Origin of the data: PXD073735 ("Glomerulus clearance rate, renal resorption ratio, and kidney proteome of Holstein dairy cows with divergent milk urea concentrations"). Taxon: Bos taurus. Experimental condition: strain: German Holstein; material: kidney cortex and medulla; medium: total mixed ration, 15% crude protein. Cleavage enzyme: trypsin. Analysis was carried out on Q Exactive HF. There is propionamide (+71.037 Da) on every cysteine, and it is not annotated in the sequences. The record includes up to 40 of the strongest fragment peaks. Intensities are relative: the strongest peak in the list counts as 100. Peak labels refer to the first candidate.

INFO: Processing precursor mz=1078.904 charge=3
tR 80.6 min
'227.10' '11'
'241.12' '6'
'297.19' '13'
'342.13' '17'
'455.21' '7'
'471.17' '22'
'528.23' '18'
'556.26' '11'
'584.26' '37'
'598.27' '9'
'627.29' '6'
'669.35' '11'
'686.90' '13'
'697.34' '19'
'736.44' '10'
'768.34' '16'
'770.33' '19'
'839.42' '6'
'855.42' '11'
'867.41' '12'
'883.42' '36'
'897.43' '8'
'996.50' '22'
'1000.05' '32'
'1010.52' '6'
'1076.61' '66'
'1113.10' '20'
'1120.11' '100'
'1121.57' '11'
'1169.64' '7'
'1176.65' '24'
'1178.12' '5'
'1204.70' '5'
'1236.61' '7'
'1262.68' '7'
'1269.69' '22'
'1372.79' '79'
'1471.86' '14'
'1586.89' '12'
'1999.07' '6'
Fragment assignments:
* 1076.61 = y9
* 1204.70 = y10 +K
* 1372.79 = y12 +PA
* 686.90 = y12^2+
* 1471.86 = y13 +V
* 736.44 = y13^2+
* 1586.89 = y14 +D
* 1999.07 = y18
* 1000.05 = y18^2+
* 1120.11 = y20^2+ +PE(+14.02)
* 1176.65 = y21^2+ +L
* 1269.69 = y22^2+ +W
* 455.21 = b4
* 584.26 = b5 +E
* 697.34 = b6 +I
* 883.42 = b7 +W
* 996.50 = b8 +L
* 1236.61 = b10 +PE(+14.02)
* 556.26 = a5
* 669.35 = a6
* 855.42 = a7
* 227.10 = internal PE
* 241.12 = internal PE(+14.02)
* 297.19 = internal PAK
* 342.13 = internal PED
* 471.17 = internal PEDE
* 528.23 = internal PESVD
* 627.29 = internal PESVDV
* 770.33 = internal PEDEIW
Peptide matches:
- IPEDEIWLPE(+14.02)PESVDVPAKPITTTFLQR	0.40